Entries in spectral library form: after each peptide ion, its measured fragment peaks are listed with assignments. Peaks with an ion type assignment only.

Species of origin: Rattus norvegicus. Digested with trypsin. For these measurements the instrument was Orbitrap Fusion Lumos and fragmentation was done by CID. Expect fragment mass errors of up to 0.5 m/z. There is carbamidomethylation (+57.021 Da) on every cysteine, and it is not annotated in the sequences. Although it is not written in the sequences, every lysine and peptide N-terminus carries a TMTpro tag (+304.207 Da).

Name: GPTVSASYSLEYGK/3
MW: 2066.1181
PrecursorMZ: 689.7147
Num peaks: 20
451.40 45 y1
452.43 16 y1 13C
508.43 100 y2
509.37 29 y2 13C
525.46 13 b8-H2O++
578.03 16 b9++
625.64 74 y8++ or b10-H2O++
659.41 21 b4
660.45 8 b4 13C
671.38 62 y3
699.15 56 b11++
771.58 10 b12-H2O++
780.74 69 b12++
799.51 8 b6-H2O
800.48 32 y4
801.49 15 y4 13C
809.25 43 b13++
817.65 8 b6
1067.64 10 b8
1068.64 8 b8 13C
Match confidence: almost certain, 99%